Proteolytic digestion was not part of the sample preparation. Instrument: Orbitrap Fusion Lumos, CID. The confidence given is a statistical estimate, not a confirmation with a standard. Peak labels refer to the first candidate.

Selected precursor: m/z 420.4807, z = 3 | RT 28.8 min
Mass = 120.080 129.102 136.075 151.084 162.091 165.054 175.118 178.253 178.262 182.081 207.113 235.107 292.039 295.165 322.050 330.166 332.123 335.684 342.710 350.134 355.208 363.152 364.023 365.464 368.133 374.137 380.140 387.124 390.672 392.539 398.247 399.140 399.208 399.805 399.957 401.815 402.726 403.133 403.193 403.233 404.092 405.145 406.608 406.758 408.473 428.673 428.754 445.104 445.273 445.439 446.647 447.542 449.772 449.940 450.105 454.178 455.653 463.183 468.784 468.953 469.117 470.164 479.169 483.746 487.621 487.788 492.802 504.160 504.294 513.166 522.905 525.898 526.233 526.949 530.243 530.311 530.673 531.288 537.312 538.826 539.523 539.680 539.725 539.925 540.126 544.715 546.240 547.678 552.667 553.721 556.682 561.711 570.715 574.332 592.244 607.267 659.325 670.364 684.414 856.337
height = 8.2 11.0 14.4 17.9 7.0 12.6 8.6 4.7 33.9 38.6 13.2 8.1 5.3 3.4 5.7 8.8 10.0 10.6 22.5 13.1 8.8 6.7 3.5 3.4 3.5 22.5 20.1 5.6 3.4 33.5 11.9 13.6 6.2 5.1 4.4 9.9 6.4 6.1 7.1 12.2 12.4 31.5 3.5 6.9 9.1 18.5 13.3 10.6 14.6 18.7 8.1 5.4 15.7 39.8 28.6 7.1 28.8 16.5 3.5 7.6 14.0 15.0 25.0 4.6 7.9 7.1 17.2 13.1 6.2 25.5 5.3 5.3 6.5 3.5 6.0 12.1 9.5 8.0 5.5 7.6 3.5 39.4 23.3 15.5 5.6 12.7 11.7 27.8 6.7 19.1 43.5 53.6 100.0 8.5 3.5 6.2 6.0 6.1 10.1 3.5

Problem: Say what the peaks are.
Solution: y9^2 = 556.682 | y7^2 = 455.653 | y9-18^2 = 547.678 | y8^2 = 513.166 | b8-18^2 = 479.169 | immonium Y = 136.075 | a2 = 207.113 | y8-18^2 = 504.160 | b3 = 350.134 | b3-18 = 332.123 | immonium F = 120.080 | b2 = 235.107 | y7-18^2 = 446.647 | b6^2 = 363.152 | y6^2 = 387.124

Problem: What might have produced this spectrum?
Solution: FSDHHTM[+15.9949]CYC
Confidence in the match: 95%

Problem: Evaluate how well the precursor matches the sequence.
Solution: The theoretical m/z is 420.4808, which gives an error of -0.2 ppm.

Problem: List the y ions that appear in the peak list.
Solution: y6, y7, y8 and y9.

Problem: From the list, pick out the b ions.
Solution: b2, b3 and b6.

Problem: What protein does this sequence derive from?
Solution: von Willebrand factor (VWF, P04275), residues 722 to 731.